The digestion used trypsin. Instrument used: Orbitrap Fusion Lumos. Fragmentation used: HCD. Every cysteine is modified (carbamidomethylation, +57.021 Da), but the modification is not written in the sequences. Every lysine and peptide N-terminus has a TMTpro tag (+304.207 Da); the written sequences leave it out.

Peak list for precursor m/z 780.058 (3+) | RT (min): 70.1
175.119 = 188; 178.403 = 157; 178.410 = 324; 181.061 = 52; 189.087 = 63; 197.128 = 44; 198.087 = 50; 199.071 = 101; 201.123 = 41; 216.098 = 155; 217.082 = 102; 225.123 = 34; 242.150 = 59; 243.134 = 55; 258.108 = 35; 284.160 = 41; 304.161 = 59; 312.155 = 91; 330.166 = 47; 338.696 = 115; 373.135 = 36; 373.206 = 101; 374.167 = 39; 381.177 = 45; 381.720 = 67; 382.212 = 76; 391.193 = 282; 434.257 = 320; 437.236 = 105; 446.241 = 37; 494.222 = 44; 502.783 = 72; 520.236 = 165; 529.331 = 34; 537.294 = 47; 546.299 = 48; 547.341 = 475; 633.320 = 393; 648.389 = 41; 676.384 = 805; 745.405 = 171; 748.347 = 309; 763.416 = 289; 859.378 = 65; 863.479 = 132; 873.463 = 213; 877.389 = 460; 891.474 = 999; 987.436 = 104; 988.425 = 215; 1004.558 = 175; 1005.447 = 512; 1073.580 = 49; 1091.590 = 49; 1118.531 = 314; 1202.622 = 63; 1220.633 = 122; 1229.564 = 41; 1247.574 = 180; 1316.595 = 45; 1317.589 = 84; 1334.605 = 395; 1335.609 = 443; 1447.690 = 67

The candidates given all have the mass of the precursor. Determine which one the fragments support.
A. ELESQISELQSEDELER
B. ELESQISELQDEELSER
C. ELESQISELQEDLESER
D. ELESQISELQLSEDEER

C
Matched b and y ions stand at 16 for A, 18 for B, 20 for C and 16 for D.

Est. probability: 99%
Annotated peaks:
b5 891.47
b3 676.38
y8 1005.45
b2 547.34
y7 877.39
y11 M+1 1335.61
y11 1334.61
y5 633.32
b1 434.26
y9 1118.53
y6 748.35
b4 763.42
y3 391.19
y8-NH3 988.43
b5-H2O 873.46
y1 175.12
y10 1247.57
b6 1004.56
b4-H2O 745.41
y4 520.24
int. SQ 216.10
a5 863.48
b8 1220.63
y8-H2O 987.44
int. ES 217.08
int. ES-H2O 199.07
int. LES-H2O 312.16
y11-NH3 1317.59
y12 1447.69
y7-H2O 859.38
int. ES-CO 189.09
b8-H2O 1202.62
int. QI 242.15
y2 304.16
int. LE 243.13
int. SQ-H2O 198.09
b7 1091.59
b7-H2O 1073.58
int. LES 330.17
y11-H2O 1316.60
y8-H2O^2 494.22
y10-H2O 1229.56
a3 648.39
int. IS 201.12
y3-NH3 374.17
int. QED 373.14
int. QE 258.11
int. LE-H2O 225.12
b2-H2O 529.33